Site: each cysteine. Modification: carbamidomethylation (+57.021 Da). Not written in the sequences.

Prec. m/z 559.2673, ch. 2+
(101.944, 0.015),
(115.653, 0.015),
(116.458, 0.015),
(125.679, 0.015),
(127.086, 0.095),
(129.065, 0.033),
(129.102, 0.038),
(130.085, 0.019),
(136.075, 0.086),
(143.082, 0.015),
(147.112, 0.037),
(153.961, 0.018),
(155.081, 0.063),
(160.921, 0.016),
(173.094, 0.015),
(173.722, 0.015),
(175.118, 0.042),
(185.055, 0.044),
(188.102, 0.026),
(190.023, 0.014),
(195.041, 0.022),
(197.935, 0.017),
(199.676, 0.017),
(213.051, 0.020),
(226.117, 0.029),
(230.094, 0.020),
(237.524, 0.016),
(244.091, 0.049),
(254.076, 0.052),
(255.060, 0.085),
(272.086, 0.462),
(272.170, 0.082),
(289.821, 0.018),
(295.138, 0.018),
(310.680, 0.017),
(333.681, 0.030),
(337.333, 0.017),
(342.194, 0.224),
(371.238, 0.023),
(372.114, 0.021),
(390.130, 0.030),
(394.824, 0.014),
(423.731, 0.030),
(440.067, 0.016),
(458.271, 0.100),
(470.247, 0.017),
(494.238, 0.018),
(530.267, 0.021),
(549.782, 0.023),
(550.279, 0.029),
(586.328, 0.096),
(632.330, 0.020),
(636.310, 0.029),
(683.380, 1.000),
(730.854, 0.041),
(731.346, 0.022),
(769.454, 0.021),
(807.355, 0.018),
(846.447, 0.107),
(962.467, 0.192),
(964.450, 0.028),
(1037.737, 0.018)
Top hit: [Acetyl]-DNYPQSVPR - near certain, 99%
Mods: acetylation on the N-terminus | Chemical formula: C48H72N14O17 | Calculated mass: 1116.5200 Da | Explained intensity: 66% | Backbone bonds with an ion: 7 of 8 | Species: Homo sapiens | Observed mass: 1116.520 Da
Identified fragments:
ion	m/z
y1	175.118
y2	272.170
y3	371.238
y4	458.271
y5	586.328
y6	683.380
y6++	342.194
y7	846.447
b2	272.086
y6-NH3++	333.681
b2-H2O	254.076
b2-NH3	255.060
a2	244.091
PQ internal	226.117
immonium Y	136.075

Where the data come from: The sample was taken from Homo sapiens. Cleaved with trypsin. Fragmentation | HCD.